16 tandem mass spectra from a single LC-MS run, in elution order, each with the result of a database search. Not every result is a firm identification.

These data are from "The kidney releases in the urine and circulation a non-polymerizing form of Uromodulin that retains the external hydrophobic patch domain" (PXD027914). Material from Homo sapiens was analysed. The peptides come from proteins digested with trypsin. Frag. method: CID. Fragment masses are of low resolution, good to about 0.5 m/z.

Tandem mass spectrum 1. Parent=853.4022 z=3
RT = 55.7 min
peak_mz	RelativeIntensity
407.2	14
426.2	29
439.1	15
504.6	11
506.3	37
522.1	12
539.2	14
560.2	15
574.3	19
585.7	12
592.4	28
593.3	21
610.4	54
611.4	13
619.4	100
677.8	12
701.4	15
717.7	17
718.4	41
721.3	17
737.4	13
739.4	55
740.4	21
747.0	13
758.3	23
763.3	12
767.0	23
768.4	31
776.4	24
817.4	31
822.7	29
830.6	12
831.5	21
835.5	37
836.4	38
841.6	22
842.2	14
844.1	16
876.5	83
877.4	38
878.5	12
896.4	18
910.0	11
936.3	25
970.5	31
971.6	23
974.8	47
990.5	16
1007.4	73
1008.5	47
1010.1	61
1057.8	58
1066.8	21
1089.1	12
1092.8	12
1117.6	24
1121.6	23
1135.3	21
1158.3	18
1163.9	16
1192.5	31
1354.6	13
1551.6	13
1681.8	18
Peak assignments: y3+ (426.2); y4+ (539.2); y5-H2O+ (592.4); y5+ (610.4); y5+ M+1 (611.4); y11++ (677.8); y12++ or y6-H2O+ (721.3); y6+ (739.4); y6+ M+1 (740.4); b13-H2O++ (767.0); b14++ (841.6); y7+ (876.5); y7+ M+1 (877.4); b15++ (910.0); y16++ (936.3); b8+ (970.5); b8+ M+1 (971.6); b16++ (974.8); y8-NH3+ (990.5); y8+ (1007.4); y8+ M+1 (1008.5); b17++ (1010.1); b18++ (1066.8); b9+ (1117.6); b19++ (1135.3); b20++ (1192.5); b14+ (1681.8)
Sequences that fit:
* SRWQQGNIFSC[Carbamidomethyl]SVMHEALHNR at M+1	40%
* SRWQQGNIFSC[Carbamidomethyl]SVMHEALHN[Deamidated]R	10%
* SRWQ[Deamidated]QGNIFSC[Carbamidomethyl]SVMHEALHNR	5%
* SRWQQ[Deamidated]GNIFSC[Carbamidomethyl]SVMHEALHNR	5%
* something else	40%

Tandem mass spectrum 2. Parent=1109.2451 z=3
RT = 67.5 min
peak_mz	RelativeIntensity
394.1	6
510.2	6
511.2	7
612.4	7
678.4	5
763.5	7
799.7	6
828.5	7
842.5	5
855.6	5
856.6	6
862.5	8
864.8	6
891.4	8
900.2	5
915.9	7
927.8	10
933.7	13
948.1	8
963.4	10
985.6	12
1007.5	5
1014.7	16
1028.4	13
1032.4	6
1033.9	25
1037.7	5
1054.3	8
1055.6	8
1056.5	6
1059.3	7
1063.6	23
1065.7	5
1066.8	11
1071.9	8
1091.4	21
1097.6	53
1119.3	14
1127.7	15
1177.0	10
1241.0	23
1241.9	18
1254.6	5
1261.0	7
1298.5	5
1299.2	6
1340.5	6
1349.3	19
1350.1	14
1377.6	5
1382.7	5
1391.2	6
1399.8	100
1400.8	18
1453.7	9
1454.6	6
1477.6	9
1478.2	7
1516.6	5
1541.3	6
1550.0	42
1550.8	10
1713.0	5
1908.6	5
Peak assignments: none
Sequences that fit: none found

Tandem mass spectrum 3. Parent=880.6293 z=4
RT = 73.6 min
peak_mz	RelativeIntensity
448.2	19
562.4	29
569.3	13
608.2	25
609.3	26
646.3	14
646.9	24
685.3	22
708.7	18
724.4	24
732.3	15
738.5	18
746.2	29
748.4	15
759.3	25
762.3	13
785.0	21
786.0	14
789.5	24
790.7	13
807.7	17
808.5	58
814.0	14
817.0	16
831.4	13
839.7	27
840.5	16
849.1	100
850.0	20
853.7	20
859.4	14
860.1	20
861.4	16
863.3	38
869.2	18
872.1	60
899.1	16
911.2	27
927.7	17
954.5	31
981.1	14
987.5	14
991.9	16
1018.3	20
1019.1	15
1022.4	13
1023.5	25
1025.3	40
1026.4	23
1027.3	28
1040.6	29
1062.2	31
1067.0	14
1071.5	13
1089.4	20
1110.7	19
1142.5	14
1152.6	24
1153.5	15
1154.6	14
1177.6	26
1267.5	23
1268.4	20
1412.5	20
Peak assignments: y4+ (448.2); y5+ (562.4); y6+ (748.4); b16++ (849.1); y7+ (863.3); y18++ or b19++ (991.9); b20++ (1027.3); y9-H2O+ (1089.4); y10+ (1267.5); y10+ M+1 (1268.4)
Sequences that fit:
* THTNISESHPN[Deamidated]ATFSAVGEASIC[Carbamidomethyl]EDDWNSGER	35%
* THTN[Deamidated]ISESHPNATFSAVGEASIC[Carbamidomethyl]EDDWNSGER	30%
* something else	35%
The peaks do not settle the modification site.

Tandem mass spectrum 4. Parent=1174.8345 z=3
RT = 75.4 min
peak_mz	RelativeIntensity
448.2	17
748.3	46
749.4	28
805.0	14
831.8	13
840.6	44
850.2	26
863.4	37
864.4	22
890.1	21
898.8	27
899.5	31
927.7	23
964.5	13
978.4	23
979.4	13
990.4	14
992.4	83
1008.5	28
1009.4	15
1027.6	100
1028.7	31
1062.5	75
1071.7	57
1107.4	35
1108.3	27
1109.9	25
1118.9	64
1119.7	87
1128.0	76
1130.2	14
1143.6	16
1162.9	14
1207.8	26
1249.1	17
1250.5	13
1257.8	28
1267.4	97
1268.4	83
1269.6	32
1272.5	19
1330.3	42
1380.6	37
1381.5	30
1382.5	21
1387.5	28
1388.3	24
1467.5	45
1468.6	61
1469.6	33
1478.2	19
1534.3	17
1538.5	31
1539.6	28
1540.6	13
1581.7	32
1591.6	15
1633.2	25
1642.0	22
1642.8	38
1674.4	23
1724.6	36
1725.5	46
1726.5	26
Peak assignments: y4+ (448.2); y15++ (863.4); b17++ (898.8); b9-NH3+ (990.4); y18++ (992.4); y10-H2O+ (1250.5); y23++ (1257.8); b12-H2O+ (1272.5); y12+ (1468.6); y12+ M+1 (1469.6); y28++ (1534.3); b14+ (1538.5); y29++ (1591.6); y30++ (1642.0); y15+ (1725.5); y15+ M+1 (1726.5)
Sequences that fit:
* THTNISESHPN[Deamidated]ATFSAVGEASIC[Carbamidomethyl]EDDDWSGER at M+2	50%
* THTN[Deamidated]ISESHPNATFSAVGEASIC[Carbamidomethyl]EDDDWSGER at M+2	40%

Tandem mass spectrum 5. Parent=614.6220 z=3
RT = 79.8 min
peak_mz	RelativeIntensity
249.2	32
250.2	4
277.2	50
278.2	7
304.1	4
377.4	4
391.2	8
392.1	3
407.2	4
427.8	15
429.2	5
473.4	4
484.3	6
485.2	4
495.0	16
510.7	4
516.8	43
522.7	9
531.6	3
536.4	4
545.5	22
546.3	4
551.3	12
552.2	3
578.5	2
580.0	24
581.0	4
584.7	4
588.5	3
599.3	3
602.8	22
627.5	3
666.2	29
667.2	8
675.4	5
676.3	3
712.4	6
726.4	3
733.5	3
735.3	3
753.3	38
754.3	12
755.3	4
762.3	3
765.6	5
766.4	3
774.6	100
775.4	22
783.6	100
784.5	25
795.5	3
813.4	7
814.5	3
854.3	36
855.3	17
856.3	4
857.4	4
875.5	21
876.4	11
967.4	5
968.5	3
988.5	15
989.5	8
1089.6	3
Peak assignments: a2+ (249.2); b2+ (277.2); y2+ (304.1); y3+ (391.2); y3+ M+1 (392.1); y7++ (427.8); b4+ (473.4); y8++ (484.3); b9++ (495.0); b10++ (545.5); y4+ (551.3); y4+ M+1 (552.2); b11-H2O++ (580.0); y5+ (666.2); y5+ M+1 (667.2); b6+ (675.4); y6+ (753.3); y6+ M+1 (754.3); b7+ (762.3); y14-H2O++ (774.6); y14++ (783.6); y7+ (854.3); y7+ M+1 (855.3); b8+ (875.5); b8+ M+1 (876.4); y8+ (967.4); y8+ M+1 (968.5); b9+ (988.5); b9+ M+1 (989.5); b10+ (1089.6)
Sequences that fit:
* YLPVN[Deamidated]SSLLTSDC[Carbamidomethyl]SER	95%
Precursor error: -3.9 ppm
Cleavages seen: 11 of 15

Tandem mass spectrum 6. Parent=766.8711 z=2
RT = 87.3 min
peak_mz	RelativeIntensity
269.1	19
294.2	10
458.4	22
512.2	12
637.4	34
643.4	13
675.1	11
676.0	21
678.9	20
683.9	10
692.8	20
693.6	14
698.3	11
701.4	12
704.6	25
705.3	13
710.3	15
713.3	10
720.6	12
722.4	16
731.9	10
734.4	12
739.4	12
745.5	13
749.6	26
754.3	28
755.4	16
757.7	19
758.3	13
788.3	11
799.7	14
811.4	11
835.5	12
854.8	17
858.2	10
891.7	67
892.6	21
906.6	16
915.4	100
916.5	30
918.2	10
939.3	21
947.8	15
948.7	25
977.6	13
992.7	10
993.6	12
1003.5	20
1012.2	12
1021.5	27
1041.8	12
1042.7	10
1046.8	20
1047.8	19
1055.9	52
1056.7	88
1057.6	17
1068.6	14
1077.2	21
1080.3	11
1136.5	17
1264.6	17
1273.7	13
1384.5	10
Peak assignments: b2+ (269.1); y2+ (294.2); b4+ (512.2); b5+ (698.3); y11++ (701.4); y6+ (722.4); b6+ (811.4); y7+ (835.5); y8+ (1021.5); y9+ (1136.5); y10+ (1264.6)
Sequences that fit:
* MHQDWLNGKEFK	99%
Precursor error: +2.3 ppm
Cleavages seen: 7 of 11

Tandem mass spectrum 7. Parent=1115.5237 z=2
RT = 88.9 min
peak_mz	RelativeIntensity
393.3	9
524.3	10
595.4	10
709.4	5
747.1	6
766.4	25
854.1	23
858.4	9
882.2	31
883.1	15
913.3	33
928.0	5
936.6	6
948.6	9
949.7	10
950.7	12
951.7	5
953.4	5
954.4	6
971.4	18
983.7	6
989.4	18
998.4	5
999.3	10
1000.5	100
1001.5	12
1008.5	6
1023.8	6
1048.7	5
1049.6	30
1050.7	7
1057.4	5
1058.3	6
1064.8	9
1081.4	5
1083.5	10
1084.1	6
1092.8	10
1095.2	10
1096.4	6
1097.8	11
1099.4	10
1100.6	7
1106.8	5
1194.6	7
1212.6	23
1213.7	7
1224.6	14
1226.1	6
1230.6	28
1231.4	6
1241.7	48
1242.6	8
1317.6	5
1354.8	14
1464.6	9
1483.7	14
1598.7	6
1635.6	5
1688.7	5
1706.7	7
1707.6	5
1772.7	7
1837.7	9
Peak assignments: y3+ (393.3); y4+ (524.3); y5+ (595.4); y6+ (709.4); y7+ (766.4); b8-H2O+ (858.4); y8+ (913.3); b9-H2O+ (971.4); b9+ (989.4); y9+ (1000.5); y9+ M+1 (1001.5); y18++ (1008.5); b10-H2O+ (1099.4); b11-H2O+ (1212.6); y11-NH3+ (1224.6); b11+ (1230.6); b11+ M+1 (1231.4); y11+ (1241.7); y11+ M+1 (1242.6); b12+ (1317.6); y12+ (1354.8); b13+ (1464.6); y13+ (1483.7); y14+ (1598.7); b15+ (1635.6); b16-H2O+ (1688.7); b16+ (1706.7); b16+ M+1 (1707.6); b17+ (1837.7)
Sequences that fit:
* TLN[Deamidated]QSSDELQLSM[Oxidation]GNAMFVK	70%
* TLNQ[Deamidated]SSDELQLSM[Oxidation]GNAMFVK	25%
The peaks do not settle the modification site.

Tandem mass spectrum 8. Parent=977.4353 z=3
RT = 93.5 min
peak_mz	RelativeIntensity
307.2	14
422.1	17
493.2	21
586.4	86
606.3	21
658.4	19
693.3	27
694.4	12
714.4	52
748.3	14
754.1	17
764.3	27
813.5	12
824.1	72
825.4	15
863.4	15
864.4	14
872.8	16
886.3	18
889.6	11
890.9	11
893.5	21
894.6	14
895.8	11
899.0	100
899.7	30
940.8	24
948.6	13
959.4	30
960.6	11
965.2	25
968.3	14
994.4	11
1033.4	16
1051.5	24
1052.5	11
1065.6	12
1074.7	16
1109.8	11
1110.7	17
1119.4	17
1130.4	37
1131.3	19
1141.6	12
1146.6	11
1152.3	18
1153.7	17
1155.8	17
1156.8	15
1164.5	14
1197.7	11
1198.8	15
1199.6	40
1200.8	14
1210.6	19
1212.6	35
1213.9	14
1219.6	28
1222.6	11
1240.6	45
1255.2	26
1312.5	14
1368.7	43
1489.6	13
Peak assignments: y2+ (307.2); y3+ (422.1); y4+ (493.2); y5+ (606.3); b8-H2O+ (658.4); y6+ (693.3); y6+ M+1 (694.4); y7+ (764.3); b10+ (886.3); y8+ (893.5); y8+ M+1 (894.6); y9+ (994.4); y10+ (1051.5); y10+ M+1 (1052.5); b22-H2O++ (1110.7); b12+ (1146.6); b24-H2O++ (1210.6); b24++ or y23-H2O++ (1219.6); b25++ (1255.2); y12+ (1312.5); b15+ (1489.6)
Sequences that fit:
* AAFGQGSGPIM[Oxidation]LDEVQ[Deamidated]C[Carbamidomethyl]TGTEASLADC[Carbamidomethyl]K	75%
* AAFGQGSGPIM[Oxidation]LDEVQC[Carbamidomethyl]TGTEASLADC[Carbamidomethyl]K at M+1	20%

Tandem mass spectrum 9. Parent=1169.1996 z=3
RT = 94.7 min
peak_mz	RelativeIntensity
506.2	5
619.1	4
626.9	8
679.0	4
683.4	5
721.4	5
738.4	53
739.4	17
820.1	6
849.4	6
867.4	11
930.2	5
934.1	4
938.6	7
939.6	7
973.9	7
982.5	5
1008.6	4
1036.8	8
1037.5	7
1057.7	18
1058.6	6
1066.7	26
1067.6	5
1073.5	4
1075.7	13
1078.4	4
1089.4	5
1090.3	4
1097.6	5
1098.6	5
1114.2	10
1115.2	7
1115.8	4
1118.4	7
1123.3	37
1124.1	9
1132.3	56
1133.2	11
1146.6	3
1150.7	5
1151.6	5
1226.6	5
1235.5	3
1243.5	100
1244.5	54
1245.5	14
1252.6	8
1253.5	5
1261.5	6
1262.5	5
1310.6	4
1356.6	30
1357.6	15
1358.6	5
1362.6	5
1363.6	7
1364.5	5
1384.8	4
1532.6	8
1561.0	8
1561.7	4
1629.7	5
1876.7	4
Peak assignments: y12++ (679.0); y6-NH3+ (721.4); y6+ (738.4); y6+ M+1 (739.4); y7-H2O+ (849.4); y7+ (867.4); y8+ (938.6); b18++ (982.5); b10+ (1037.5); b20-H2O++ (1066.7); b20++ (1075.7); y9+ (1089.4); y20++ (1098.6); b21-H2O++ (1123.3); b21++ (1132.3); b11+ (1150.7); b11+ M+1 (1151.6); y11+ (1243.5); y11+ M+1 (1244.5); b12+ (1310.6); y12+ (1356.6); y12+ M+1 (1357.6); b26++ (1384.8); y27++ (1532.6); y28++ (1561.0); y15+ (1629.7); b17+ (1876.7)
Sequences that fit:
* SAVQGPPERDLC[Carbamidomethyl]GC[Carbamidomethyl]YSVSSVLPGC[Trioxidation]AEPWNHGK	40%
* something else	60%

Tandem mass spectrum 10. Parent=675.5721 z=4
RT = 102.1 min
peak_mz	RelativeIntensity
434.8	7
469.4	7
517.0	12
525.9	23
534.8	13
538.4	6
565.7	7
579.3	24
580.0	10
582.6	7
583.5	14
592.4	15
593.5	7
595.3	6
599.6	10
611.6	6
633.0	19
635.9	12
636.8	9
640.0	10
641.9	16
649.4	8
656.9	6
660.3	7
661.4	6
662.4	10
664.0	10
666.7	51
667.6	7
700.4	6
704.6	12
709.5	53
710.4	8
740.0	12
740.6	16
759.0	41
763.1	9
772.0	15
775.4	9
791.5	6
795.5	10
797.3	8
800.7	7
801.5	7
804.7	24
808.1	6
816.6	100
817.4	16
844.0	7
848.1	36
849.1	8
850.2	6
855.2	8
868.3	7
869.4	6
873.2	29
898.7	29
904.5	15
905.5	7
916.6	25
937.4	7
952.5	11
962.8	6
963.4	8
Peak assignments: b10++ (534.8); b11++ (592.4); b5+ (595.3); b12-H2O++ (633.0); y11++ (635.9); b12++ (641.9); y5+ (649.4); y12++ (709.5); y13++ (759.0); b14++ (772.0); b7+ (797.3); y14++ (816.6); b8+ (868.3); y15++ (873.2); y16++ (916.6); b9-H2O+ (937.4); y8+ (963.4)
Sequences that fit:
* EHEAQSN[Deamidated]ASLDVFLGHTNVEELMK	80%
* EHEAQ[Deamidated]SNASLDVFLGHTNVEELMK	10%
The peaks do not settle the modification site.

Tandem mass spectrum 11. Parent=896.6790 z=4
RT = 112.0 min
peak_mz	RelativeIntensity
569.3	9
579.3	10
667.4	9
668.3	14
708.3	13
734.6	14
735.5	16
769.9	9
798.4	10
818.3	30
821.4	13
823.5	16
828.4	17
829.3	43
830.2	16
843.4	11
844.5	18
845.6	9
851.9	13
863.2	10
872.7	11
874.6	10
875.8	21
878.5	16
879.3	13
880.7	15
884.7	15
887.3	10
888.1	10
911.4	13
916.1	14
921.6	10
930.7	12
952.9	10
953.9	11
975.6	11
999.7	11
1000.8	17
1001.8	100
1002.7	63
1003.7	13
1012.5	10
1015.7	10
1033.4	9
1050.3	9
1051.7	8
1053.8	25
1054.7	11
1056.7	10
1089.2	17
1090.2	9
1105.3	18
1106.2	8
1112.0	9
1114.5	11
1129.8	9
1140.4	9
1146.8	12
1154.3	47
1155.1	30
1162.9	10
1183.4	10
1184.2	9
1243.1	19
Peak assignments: y5+ (579.3); y6+ (708.3); b7+ (798.4); y7+ (821.4); b16++ (874.6); b8+ (911.4); b9+ or y17++ (1012.5); y20++ (1154.3); b21++ (1183.4)
Sequences that fit:
* HNVYINGITYTPVSSTNEKDMYSFLEDM[Oxidation]GLK at M+1	80%
* HNVYINGITYTPVSSTN[Deamidated]EKDMYSFLEDM[Oxidation]GLK	5%
* something else	15%
A deamidated peptide is hard to tell from a heavier isotope of the unmodified one.

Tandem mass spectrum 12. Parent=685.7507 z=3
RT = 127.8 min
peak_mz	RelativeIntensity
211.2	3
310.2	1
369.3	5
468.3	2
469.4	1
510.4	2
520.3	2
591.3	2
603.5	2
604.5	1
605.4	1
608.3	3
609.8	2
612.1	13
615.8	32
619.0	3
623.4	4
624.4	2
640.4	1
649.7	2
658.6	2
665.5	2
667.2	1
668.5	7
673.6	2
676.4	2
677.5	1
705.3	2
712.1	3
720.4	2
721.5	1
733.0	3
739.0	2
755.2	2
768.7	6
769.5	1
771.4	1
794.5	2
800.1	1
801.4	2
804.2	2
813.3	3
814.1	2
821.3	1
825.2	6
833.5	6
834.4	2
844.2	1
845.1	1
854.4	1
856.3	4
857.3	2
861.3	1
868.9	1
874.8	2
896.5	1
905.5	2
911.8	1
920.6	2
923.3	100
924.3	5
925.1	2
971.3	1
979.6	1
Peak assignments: b2+ (211.2); y3+ (369.3); b6+ (591.3); y11++ (612.1); y17+++ (615.8); b12-H2O++ (619.0); y12++ (668.5); b14-H2O++ (712.1); y13++ (733.0); y14++ (768.7); y7+ (801.4); y15++ (825.2); b8+ (833.5); b8+ M+1 (834.4); y17++ (923.3)
Sequences that fit:
* PLPVIAELPPKVSVFVPPR	99%
Precursor error: +0.5 ppm
Cleavages seen: 8 of 18

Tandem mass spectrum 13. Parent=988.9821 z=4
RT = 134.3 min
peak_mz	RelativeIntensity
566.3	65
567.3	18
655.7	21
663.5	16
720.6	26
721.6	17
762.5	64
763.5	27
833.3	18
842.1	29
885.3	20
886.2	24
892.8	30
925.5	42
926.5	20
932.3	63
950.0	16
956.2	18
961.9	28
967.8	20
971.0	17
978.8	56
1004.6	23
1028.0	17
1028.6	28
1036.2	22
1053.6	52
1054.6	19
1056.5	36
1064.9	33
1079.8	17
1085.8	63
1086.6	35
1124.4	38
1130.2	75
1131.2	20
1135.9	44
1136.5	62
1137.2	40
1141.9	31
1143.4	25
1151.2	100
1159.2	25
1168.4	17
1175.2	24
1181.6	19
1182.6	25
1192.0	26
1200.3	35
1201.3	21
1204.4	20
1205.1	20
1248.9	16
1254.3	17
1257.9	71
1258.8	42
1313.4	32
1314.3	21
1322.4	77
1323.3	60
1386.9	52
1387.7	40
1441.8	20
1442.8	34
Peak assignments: y4+ or b5+ (566.3); b12++ (720.6); b7+ (762.5); b7+ M+1 (763.5); b14++ (842.1); b8+ (925.5); b8+ M+1 (926.5); b16++ (950.0); y24+++ (967.8); y16++ (978.8); y17++ (1028.0); b9+ (1053.6); b9+ M+1 (1054.6); y8+ (1056.5); y18++ (1085.8); y28+++ or b29+++ (1130.2); y19++ (1136.5); b19++ (1143.4); b10+ (1181.6); y20++ (1200.3); y21++ (1257.9); b22++ (1313.4); y22++ (1322.4); y23++ (1386.9); y24-H2O++ (1441.8); y12+ (1442.8)
Sequences that fit:
* VSEHIPVYQQEEN[Deamidated]QTDVWTLLNGSKDDFLIYDR	50%
* VSEHIPVYQQEENQ[Deamidated]TDVWTLLNGSKDDFLIYDR	30%
* something else	20%
The peaks do not settle the modification site.

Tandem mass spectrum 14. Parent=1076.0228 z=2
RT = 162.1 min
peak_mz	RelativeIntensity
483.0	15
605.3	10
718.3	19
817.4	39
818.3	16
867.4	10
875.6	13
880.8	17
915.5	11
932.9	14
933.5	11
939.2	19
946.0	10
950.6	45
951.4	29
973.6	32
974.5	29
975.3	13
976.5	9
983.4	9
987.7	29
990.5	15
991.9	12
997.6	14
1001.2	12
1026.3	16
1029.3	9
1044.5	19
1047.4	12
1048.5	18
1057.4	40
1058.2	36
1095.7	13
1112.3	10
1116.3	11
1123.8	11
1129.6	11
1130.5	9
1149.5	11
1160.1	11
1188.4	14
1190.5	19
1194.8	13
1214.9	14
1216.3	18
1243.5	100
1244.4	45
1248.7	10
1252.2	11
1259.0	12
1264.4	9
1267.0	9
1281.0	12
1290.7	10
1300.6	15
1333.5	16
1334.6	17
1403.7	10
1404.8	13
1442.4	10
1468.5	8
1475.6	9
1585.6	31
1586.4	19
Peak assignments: y4+ or b6+ (605.3); y5+ (718.3); y6+ (817.4); y6+ M+1 (818.3); y8+ (973.6); y9+ (1044.5); b14+ (1334.6); y13+ (1475.6)
Sequences that fit:
* ALASYVAAC[Carbamidomethyl]Q[Deamidated]AAGVVIEDWR	50%
* ALASYVAAC[Carbamidomethyl]QAAGVVIEDWR at M+1	5%
* something else	45%
A deamidated peptide is hard to tell from a heavier isotope of the unmodified one.

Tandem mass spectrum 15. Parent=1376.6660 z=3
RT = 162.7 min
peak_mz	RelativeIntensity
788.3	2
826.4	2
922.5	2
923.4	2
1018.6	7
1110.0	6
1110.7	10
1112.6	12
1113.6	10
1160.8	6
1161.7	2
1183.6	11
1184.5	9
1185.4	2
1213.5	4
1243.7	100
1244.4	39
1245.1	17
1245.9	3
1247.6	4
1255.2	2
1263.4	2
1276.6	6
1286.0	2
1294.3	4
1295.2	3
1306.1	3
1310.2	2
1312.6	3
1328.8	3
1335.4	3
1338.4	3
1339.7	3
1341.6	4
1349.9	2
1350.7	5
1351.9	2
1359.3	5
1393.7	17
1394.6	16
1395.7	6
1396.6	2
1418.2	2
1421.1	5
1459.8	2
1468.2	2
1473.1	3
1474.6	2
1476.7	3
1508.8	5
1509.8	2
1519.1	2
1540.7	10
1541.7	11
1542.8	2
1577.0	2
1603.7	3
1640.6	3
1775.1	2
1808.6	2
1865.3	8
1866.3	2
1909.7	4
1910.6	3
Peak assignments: b8+ (922.5); y19++ (1018.6); y21++ (1110.7); y10+ (1112.6); y10+ M+1 (1113.6); y11+ (1183.6); y11+ M+1 (1184.5); b11+ (1243.7); b23++ (1245.1); b12-H2O+ (1312.6); y13+ (1393.7); y13+ M+1 (1394.6); b27++ (1473.1); b28++ (1508.8); y14+ (1540.7); y14+ M+1 (1541.7); y30++ (1603.7); y33++ (1775.1)
Sequences that fit:
* GIFFDKN[Deamidated]VSM[Oxidation]SSEC[Carbamidomethyl]STTPSPGIQ[Deamidated]VFPIAPSFADTFLSK	75%
* GIFFDKNVSM[Oxidation]SSEC[Carbamidomethyl]STTPSPGIQ[Deamidated]VFPIAPSFADTFLSK at M+1	5%
* something else	20%
A deamidated peptide is hard to tell from a heavier isotope of the unmodified one.

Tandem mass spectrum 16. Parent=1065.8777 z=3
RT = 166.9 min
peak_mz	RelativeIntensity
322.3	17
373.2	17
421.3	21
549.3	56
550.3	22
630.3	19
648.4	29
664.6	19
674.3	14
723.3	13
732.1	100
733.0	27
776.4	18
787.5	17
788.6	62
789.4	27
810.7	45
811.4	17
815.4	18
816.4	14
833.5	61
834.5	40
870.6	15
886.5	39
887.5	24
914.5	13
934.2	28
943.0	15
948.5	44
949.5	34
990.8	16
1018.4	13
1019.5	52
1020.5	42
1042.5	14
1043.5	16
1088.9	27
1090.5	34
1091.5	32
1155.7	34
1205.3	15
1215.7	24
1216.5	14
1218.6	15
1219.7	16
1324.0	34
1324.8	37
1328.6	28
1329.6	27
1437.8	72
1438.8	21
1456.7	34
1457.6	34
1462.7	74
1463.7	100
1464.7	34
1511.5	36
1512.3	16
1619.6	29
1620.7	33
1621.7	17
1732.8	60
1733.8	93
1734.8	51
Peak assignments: y2+ (322.3); y3+ (421.3); y4+ (549.3); y4+ M+1 (550.3); y5-H2O+ (630.3); y5+ (648.4); b6+ (674.3); y6+ (776.4); b7+ (787.5); b14++ (810.7); y7-H2O+ (815.4); y7+ (833.5); y7+ M+1 (834.5); y15++ (870.6); b8+ (886.5); b8+ M+1 (887.5); y8+ (948.5); y8+ M+1 (949.5); y9+ (1019.5); y9+ M+1 (1020.5); b19++ or y19-H2O++ (1088.9); y10+ (1090.5); y20++ (1155.7); y21++ (1205.3); b11+ (1215.7); b11+ M+1 (1216.5); y11+ (1219.7); b24++ (1324.0); b12+ (1328.6); b12+ M+1 (1329.6); b26++ (1437.8); b13+ (1456.7); b13+ M+1 (1457.6); y13+ (1463.7); y13+ M+1 (1464.7); b27++ (1511.5); b14+ (1619.6); b14+ M+1 (1620.7); b15+ (1732.8)
Sequences that fit:
* EYPGQVLVDDVLQYLPFQ[Deamidated]AADGQVQVFR	65%
* EYPGQVLVDDVLQ[Deamidated]YLPFQAADGQVQVFR	15%
* EYPGQVLVDDVLQYLPFQAADGQVQVFR at M+1	10%
* something else	10%